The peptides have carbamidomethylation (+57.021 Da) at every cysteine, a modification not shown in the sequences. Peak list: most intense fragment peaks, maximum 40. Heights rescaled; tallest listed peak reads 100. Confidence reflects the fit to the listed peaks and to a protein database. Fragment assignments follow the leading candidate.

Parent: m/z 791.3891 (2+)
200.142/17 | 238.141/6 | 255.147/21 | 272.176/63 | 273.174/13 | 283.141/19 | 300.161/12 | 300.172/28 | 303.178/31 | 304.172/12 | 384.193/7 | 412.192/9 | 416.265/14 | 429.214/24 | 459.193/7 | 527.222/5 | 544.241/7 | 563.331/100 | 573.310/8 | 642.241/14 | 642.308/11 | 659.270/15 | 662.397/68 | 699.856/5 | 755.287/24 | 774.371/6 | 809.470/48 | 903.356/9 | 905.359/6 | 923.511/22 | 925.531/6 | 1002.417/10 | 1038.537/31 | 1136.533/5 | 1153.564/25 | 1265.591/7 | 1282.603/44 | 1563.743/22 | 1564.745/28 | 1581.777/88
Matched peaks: 303.178 -> y3; 416.265 -> y4; 563.331 -> y5; 662.397 -> y6; 809.470 -> y7; 923.511 -> y8; 1038.537 -> y9; 1153.564 -> y10; 1282.603 -> y11; 300.172 -> b2; 429.214 -> b3; 544.241 -> b4; 659.270 -> b5; 1136.533 -> y10-17; 1265.591 -> y11-17; 903.356 -> b7-17; 1002.417 -> b8-17; 272.176 -> a2; 1581.777 -> precursor
Candidate peptides:
* WLEDDNFVFLGAR - very high
Chemical formula: C74H104N18O21; Error: +0.8 ppm; Intensity explained: 71%; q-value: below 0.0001; Protein: NAD-specific glutamate dehydrogenase GdhZ (gdhZ, A0A0H3C571); Protein's organism: Caulobacter vibrioides

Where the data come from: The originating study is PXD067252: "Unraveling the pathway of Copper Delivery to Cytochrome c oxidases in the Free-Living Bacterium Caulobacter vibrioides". The biological material was derived from Caulobacter vibrioides NA1000. The sample: strain: NA1000; material: whole cells. The peptides come from proteins digested with trypsin. Acquisition was done on timsTOF Pro.